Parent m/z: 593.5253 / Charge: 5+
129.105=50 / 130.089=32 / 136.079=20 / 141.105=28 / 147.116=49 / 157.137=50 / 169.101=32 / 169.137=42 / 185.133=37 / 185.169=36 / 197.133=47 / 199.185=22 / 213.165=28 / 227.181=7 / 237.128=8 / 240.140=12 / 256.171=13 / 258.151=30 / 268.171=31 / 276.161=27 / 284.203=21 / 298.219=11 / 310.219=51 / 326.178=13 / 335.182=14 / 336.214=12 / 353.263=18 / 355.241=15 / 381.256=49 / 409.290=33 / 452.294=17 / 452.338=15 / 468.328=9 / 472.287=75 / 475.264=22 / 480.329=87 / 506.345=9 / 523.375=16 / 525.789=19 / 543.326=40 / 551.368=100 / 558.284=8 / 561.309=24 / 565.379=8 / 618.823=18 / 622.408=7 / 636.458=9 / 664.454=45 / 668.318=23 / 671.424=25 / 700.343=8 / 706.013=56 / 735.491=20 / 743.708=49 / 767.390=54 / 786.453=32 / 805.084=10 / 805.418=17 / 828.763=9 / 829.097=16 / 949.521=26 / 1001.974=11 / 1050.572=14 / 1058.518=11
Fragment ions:
m/z 381.256: b4
Possible peptides:
  APVLVALALIEC[Carbamidomethyl]GMKYEDAVQFIRQK at M+1	doubtful, 25%
  APVLVALALIEC[Carbamidomethyl]GMKYEDAVQFIRQ[Deamidated]K	doubtful, 20%
  APVLVALALIEC[Carbamidomethyl]GMKYEDAVQ[Deamidated]FIRQK	doubtful, 15%
  other	tentative, 40%

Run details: The sample is from Homo sapiens. Cleaved with trypsin. Which fragmentation method? HCD.